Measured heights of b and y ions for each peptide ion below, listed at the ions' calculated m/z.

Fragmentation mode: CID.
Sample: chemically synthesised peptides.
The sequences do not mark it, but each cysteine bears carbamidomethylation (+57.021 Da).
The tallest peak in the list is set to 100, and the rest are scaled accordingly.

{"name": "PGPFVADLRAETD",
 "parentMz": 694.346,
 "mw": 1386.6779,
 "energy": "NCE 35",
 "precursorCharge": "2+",
 "mz": [235.0925, 252.1343, 364.1351, 399.2027, 410.1958, 435.1722, 445.7143, 477.2638, 495.2485, 498.2711, 512.7823, 568.7828, 569.3082, 577.3036, 591.2733, 617.3091, 627.8275, 645.8199, 684.3351, 704.3574, 797.4192, 819.3843, 890.4214, 953.5203, 989.4898, 1024.5575, 1136.5582, 1153.6000, 1233.6110, 1254.6477, 1290.6324],
 "intensity": [4, 2, 1, 21, 1, 1, 1, 4, 1, 36, 3, 2, 16, 26, 15, 60, 20, 9, 22, 70, 3, 38, 100, 8, 38, 4, 8, 7, 10, 1, 8],
 "assignment": ["y2", "b3", "y3", "b4", "y7(2+)", "y4", "y8(2+)", "b9(2+)", "y9(2+)", "b5", "b10(2+)", "y10(2+)", "b6", "b11(2+)", "y5", "y11(2+)", "b12(2+)", "y12(2+)", "b7", "y6", "b8", "y7", "y8", "b9", "y9", "b10", "y10", "b11", "y11", "b12", "y12"]}

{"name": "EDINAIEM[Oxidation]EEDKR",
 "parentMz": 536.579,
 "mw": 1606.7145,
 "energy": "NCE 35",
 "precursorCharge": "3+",
 "mz": [152.1106, 175.1190, 245.0768, 274.1454, 303.2139, 338.6667, 358.1609, 412.1844, 418.2408, 472.2038, 476.7057, 533.2477, 543.2409, 547.2834, 568.7662, 625.7877, 656.3250, 676.3260, 682.3297, 717.3087, 739.8432, 785.3676, 823.3615, 932.4030, 952.4041, 1061.4456, 1305.5151],
 "intensity": [1, 2, 1, 1, 14, 2, 1, 15, 2, 1, 100, 1, 1, 1, 63, 77, 1, 2, 10, 1, 1, 1, 2, 1, 1, 1, 1],
 "assignment": ["y2(2+)", "y1", "b2", "y4(2+)", "y2", "y5(2+)", "b3", "y6(2+)", "y3", "b4", "y7(2+)", "y8(2+)", "b5", "y4", "y9(2+)", "y10(2+)", "b6", "y5", "y11(2+)", "b12(2+)", "y12(2+)", "b7", "y6", "b8", "y7", "b9", "b11"]}

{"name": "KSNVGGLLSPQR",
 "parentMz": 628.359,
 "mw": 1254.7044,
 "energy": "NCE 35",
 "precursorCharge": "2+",
 "mz": [216.1343, 272.1479, 303.1775, 330.1772, 357.2189, 385.2320, 400.2303, 414.2403, 429.2456, 477.2744, 486.2671, 487.2623, 541.3036, 543.2885, 564.3120, 600.3464, 656.3726, 713.4304, 769.4567, 770.4519, 827.4734, 856.4887, 926.5418, 953.5414, 1040.5847, 1081.6000, 1127.6167],
 "intensity": [3, 1, 1, 2, 1, 1, 18, 1, 7, 1, 4, 34, 1, 3, 2, 28, 7, 8, 13, 28, 100, 10, 17, 1, 20, 5, 41],
 "assignment": ["b2", "b6(2+)", "y2", "b3", "y6(2+)", "b8(2+)", "y3", "y8(2+)", "b4", "b10(2+)", "b5", "y4", "b11(2+)", "b6", "y11(2+)", "y5", "b7", "y6", "b8", "y7", "y8", "b9", "y9", "b10", "y10", "b11", "y11"]}

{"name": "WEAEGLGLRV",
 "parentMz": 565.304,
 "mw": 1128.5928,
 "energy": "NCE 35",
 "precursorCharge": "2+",
 "mz": [274.1874, 279.1921, 316.1292, 372.2242, 387.1663, 387.2714, 407.7427, 444.2929, 472.2640, 506.7642, 516.2089, 573.2303, 614.3984, 686.3144, 743.3359, 743.4410, 814.4781, 856.4199, 943.5208, 1012.5211],
 "intensity": [5, 1, 38, 1, 19, 19, 1, 44, 3, 35, 15, 1, 35, 11, 24, 24, 100, 2, 7, 1],
 "assignment": ["y2", "y5(2+)", "b2", "y7(2+)", "b3", "y3", "y8(2+)", "y4", "y9(2+)", "b9(2+)", "b4", "b5", "y6", "b6", "b7", "y7", "y8", "b8", "y9", "b9"]}

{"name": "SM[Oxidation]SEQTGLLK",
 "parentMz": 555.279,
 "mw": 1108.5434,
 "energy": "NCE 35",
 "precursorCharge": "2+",
 "mz": [235.0747, 260.1969, 322.1067, 330.2080, 373.2809, 394.7292, 430.3024, 438.2453, 451.1493, 511.7630, 531.3501, 579.2079, 659.4086, 680.2556, 737.2770, 788.4512, 850.3611, 875.4833, 963.4452, 1022.5187],
 "intensity": [27, 10, 4, 1, 3, 1, 12, 1, 5, 9, 15, 3, 17, 3, 1, 14, 6, 100, 7, 1],
 "assignment": ["b2", "y2", "b3", "y6(2+)", "y3", "y7(2+)", "y4", "y8(2+)", "b4", "y9(2+)", "y5", "b5", "y6", "b6", "b7", "y7", "b8", "y8", "b9", "y9"]}